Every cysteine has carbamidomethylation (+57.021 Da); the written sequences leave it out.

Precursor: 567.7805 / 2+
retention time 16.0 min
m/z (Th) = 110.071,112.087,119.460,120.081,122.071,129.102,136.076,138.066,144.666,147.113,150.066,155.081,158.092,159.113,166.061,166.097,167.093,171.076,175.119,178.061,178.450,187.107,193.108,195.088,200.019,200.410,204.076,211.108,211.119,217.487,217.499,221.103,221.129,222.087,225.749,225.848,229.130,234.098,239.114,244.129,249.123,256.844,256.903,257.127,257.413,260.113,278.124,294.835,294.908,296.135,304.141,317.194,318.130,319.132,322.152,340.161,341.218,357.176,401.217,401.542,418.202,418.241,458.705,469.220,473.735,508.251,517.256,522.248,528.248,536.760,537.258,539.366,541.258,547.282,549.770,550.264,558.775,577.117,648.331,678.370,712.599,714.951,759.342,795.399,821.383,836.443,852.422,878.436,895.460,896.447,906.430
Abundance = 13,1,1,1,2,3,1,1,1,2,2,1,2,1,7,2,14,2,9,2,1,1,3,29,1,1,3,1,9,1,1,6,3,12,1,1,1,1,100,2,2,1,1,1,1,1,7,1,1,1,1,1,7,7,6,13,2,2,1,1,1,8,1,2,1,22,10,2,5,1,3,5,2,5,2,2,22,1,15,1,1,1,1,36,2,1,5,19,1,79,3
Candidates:
- THTFTETAAR, 0.99
Mods: none; Chemical formula: C48H75N15O17; Monoisotopic mass: 1133.5465 Da; Backbone bonds with an ion: 8 of 9; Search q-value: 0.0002; Protein: Rna-binding domain-containing protein (A0A0F7SK99); Observed mass: 1133.546 Da; Residues the ladder does not order: none
Interpreted peaks:
mz,ion
110.071,imm(H)
112.087,imm(R-NH3)
120.081,imm(F)
158.092,y1-NH3
175.119,y1
211.119,a2
221.103,b2-H2O
221.129,internal TF-CO
229.130,y2-NH3
239.114,b2
244.129,internal TAA
249.123,internal TF
317.194,y3
322.152,b3-H2O
340.161,b3
401.217,y4-NH3
418.241,y4
469.220,b4-H2O
508.251,y9-H2O++
517.256,y9++
547.282,y5
558.775,parent-H2O++
648.331,y6
795.399,y7
878.436,y8-H2O
896.447,y8

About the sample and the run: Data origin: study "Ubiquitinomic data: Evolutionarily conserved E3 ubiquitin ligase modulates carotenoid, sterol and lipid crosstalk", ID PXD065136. The sample material stems from Phaffia rhodozyma. The digest was prepared with trypsin. MS2 spectra: HCD, acquired on Q Exactive HF-X.